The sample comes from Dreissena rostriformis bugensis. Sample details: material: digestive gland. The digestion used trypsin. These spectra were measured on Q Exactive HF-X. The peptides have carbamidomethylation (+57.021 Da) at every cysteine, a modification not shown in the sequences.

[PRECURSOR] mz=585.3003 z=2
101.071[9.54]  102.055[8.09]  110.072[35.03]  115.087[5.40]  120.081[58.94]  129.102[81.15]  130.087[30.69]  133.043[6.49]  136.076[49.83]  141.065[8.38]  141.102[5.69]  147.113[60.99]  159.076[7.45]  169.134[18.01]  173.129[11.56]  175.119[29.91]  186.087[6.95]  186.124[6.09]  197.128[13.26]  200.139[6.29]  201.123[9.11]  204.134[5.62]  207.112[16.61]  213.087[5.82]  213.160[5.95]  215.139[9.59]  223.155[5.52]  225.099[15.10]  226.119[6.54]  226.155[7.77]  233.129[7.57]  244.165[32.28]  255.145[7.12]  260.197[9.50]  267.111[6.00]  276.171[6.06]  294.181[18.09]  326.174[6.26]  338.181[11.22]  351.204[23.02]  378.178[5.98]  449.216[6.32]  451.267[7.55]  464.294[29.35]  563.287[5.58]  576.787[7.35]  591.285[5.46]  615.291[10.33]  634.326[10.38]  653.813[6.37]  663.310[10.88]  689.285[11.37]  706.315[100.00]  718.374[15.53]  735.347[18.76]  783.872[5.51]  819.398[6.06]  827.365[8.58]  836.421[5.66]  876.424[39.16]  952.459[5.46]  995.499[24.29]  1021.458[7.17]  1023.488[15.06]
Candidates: {"REYAADIGFK": "near certain"}
Calculated mass: 1168.5877 Da
Error: -1.4 ppm
Intensity explained: 56%
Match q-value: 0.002
Observed mass: 1168.586 Da
Specificity: one end was not made by the enzyme
Order taken from the database: R1-Y3
Fragment assignments:
102.06: imm E
120.08: imm F
129.10: y1-18
130.09: y1-17
136.08: imm Y
147.11: y1
276.17: y2-18
294.18: y2
351.20: y3
449.22: b3
464.29: y4
576.79: prec-17^2+
591.29: b5
689.29: b6-17
706.32: b6
819.40: b7
876.42: b8
995.50: y9-18
1023.49: b9